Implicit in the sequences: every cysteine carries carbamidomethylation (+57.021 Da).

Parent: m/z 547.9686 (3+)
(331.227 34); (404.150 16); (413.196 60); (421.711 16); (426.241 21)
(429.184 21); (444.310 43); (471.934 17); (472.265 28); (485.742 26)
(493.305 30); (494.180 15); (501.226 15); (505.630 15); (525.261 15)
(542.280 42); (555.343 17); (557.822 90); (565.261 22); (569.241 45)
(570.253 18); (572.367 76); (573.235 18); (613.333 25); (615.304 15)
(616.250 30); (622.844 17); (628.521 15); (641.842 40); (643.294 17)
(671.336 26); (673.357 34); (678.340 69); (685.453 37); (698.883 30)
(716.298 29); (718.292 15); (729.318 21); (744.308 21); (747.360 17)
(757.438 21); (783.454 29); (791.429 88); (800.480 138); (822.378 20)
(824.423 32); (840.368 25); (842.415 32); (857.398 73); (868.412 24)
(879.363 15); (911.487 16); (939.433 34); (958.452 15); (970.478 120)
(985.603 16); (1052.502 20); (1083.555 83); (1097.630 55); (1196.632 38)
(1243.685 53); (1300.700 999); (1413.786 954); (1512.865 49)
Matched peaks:
- y3 +IAK, 331.227
- y4 +I, 444.310
- y5 +Q, 572.367
- y6 +I, 685.453
- y7 +D, 800.480
- y9 +GK, 985.603
- y9++, 493.305
- y10++ +E, 557.822
- y11 +E, 1243.685
- y12 +G, 1300.700
- y13 +L, 1413.786
- y13+++, 471.934
- y14 +V, 1512.865
- b8, 842.415
- b8++, 421.711
- y5-NH3, 555.343
- y7-NH3, 783.454
- y10-NH3, 1097.630
- y11-H2O++, 613.333
- y12-H2O++, 641.842
- y13-NH3++, 698.883
- b8-H2O, 824.423
- b8-NH3++, 413.196
- b9-H2O, 939.433
- b10-H2O, 1052.502
- y13+++ 13C, 472.265
Peptide matches:
- EVLGEEGKDIQIIAK (confidence 0.99)
Modifications: none; Elemental formula: C72H124N18O25; Theoretical neutral mass: 1640.8985 Da; Error: -8.8 ppm; Explained intensity: 72%; Source protein: Pyruvate kinase (PDIGIT_LOCUS9029, A0A9W4UGU4); Location: 239-253; Order taken from the database: G7-K8, I13-K15

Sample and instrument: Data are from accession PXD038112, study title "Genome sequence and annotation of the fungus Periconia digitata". Sample species: Periconia digitata. Experimental condition: strain: Y3 (CNCM I-4278); material: mycelium. The digest was prepared with trypsin. For these measurements the instrument was timsTOF Pro.